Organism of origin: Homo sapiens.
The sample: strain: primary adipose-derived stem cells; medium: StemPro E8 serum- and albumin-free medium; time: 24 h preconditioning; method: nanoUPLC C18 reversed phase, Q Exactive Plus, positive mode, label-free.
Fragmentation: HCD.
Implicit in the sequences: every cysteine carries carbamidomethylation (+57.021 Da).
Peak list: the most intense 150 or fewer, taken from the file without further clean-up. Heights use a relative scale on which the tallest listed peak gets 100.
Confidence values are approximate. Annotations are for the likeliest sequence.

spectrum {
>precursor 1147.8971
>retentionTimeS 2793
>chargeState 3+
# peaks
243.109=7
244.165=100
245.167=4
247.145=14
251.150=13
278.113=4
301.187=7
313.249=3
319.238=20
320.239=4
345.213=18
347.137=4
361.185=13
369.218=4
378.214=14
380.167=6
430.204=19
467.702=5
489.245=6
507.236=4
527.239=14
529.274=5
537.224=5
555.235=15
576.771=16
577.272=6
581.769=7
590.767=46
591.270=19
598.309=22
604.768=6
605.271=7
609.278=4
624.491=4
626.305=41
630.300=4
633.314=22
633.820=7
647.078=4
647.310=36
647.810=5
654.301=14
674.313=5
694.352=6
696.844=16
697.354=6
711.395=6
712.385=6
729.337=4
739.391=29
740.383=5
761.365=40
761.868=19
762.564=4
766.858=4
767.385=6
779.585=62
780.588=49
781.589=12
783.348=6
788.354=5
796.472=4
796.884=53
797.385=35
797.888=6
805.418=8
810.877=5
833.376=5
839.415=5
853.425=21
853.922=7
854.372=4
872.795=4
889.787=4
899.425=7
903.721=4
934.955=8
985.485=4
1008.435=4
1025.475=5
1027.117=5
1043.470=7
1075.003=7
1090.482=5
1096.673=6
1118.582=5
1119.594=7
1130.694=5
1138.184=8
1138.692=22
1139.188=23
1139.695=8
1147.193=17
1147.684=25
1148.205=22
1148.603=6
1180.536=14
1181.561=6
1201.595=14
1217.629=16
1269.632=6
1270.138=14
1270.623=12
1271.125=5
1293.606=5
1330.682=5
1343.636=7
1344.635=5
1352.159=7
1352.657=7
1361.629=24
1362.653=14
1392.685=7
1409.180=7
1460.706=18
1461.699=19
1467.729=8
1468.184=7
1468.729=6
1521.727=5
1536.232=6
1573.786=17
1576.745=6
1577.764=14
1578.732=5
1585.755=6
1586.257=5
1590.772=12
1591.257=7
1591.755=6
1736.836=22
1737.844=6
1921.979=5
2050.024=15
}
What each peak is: internal NQ (243.109), y2 (244.165), y2 iso1 (245.167), b2 (247.145), internal HL (251.150), y3 (345.213), b3 (361.185), internal NQH (380.167), b4 (489.245), b10-H2O++ (581.769), b10++ (590.767), b10++ iso1 (591.270), a5 (598.309), b5-NH3 (609.278), b5 (626.305), b11++ (647.310), b11++ iso1 (647.810), b12++ (696.844), a6 (711.395), b6 (739.391), b13++ (761.365), b13++ iso1 (761.868), b14++ (796.884), b14++ iso1 (797.385), b14++ iso2 (797.888), b15++ (853.425), b15++ iso1 (853.922), b7 (899.425), b16++ (934.955), b9-H2O (1025.475), b9 (1043.470), b10 (1180.536), y10 (1201.595), b11 (1293.606), y11-H2O (1343.636), y11-H2O iso1 (1344.635), y23++ (1352.159), y23++ iso1 (1352.657), y11 (1361.629), b12 (1392.685), y12 (1460.706), y12 iso1 (1461.699), b25++ (1467.729), b13 (1521.727), y13 (1573.786), b27-H2O++ (1590.772), y14 (1736.836), y14 iso1 (1737.844), y17 (2050.024)
Proposed peptides:
#1 FVNQHLCGSHLVEALYLVCGERGFFYTPK - very high, 99%
Modified residues: only the fixed ones
Formula: C158H233N41O42S2
Calculated monoisotopic mass: 3440.6798 Da
Explained intensity: 52%
Precursor neutral mass: 3440.669 Da